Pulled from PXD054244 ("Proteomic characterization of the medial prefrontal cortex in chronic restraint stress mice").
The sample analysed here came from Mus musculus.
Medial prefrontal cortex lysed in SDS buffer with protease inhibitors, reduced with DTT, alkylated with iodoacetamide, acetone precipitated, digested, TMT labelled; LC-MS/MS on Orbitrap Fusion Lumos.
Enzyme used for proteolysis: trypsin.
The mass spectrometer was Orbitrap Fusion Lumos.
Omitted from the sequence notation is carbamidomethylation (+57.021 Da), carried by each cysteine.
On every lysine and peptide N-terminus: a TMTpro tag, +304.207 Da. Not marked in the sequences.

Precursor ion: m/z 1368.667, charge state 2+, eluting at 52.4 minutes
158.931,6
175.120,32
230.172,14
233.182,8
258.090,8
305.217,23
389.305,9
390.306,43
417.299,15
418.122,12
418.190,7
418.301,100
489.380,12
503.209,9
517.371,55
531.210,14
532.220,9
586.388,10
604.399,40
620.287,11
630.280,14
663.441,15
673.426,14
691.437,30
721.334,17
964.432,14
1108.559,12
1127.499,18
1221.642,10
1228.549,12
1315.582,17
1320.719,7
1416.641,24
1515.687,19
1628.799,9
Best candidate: LVSSPCCIVTSTYGWTANMER (prob. 0.99)
Modifications: only the fixed ones
Monoisotopic mass: 2735.3042 Da
Intensity explained: 90%
Bond coverage: 14 of 20
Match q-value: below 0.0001
Protein: Heat shock protein HSP 90-beta (Hsp90ab1, P11499)
Location: 584-604
Residues whose order the peaks leave open: P5-C7, G14-W15, A17-E20
Ion assignments: 175.120 = y1 +R, 620.287 = y5, 721.334 = y6 +T, 964.432 = y8 +GW, 1127.499 = y9 +Y, 1228.549 = y10 +T, 1315.582 = y11 +S, 1416.641 = y12 +T, 1515.687 = y13 +V, 1628.799 = y14 +I, 418.301 = b1 +L, 517.371 = b2 +V, 604.399 = b3 +S, 691.437 = b4 +S, 1108.559 = b7 +PCC, 1221.642 = b8 +I, 1320.719 = b9 +V, 532.220 = y4-NH3, 586.388 = b3-H2O, 673.426 = b4-H2O, 390.306 = a1, 489.380 = a2, 663.441 = a4, 258.090 = internal PC, 418.122 = internal PCC, 531.210 = internal PCCI, 630.280 = internal PCCIV, 305.217 = cleaved tag